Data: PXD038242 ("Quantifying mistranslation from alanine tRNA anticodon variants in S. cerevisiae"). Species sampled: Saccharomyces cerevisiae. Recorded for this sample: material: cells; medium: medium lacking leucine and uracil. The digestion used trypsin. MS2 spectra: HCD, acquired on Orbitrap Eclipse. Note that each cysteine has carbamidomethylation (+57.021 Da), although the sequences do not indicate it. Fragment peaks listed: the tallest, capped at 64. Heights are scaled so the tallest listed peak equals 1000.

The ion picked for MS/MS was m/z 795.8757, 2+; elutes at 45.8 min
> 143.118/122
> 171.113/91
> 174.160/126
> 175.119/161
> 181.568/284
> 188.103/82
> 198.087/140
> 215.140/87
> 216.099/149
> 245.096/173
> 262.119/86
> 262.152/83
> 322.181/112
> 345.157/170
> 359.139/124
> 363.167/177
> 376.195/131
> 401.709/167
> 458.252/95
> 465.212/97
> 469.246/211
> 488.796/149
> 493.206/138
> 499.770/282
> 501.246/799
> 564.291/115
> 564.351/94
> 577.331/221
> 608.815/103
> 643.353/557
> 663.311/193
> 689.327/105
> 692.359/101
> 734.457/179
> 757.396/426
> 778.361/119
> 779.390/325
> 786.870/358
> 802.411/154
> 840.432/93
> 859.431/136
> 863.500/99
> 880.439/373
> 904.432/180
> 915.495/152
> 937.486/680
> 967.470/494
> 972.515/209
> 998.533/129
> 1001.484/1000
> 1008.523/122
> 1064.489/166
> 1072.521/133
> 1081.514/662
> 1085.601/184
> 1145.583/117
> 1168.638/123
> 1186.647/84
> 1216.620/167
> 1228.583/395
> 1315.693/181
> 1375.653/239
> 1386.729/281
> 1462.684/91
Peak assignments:
y1 175.12
a2 188.10
b2-H2O 198.09
b2 216.10
y2 262.15
b3-H2O 345.16
b3 363.17
b4-NH3 493.21
y5 577.33
y6 692.36
y7 779.39
precursor-H2O^2+ 786.87
y8 880.44
y9 967.47
y10-NH3 1064.49
y10 1081.51
y11 1228.58
y12 1375.65
y13 1462.68
Best candidate: QSFFNSTSDTTLSR
Reliability: high
Next best: n/a
Modified residues: none; Chemical formula: C67H103N19O26; Theoretical neutral mass: 1589.7322 Da; Error: +2.9 ppm; Explained intensity: 33%; Bonds covered: 11 of 13; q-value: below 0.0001; Source protein: Protein PAM1 (PAM1, P37304); Observed mass: 1589.737 Da; Order not shown by the fragments: T10-L12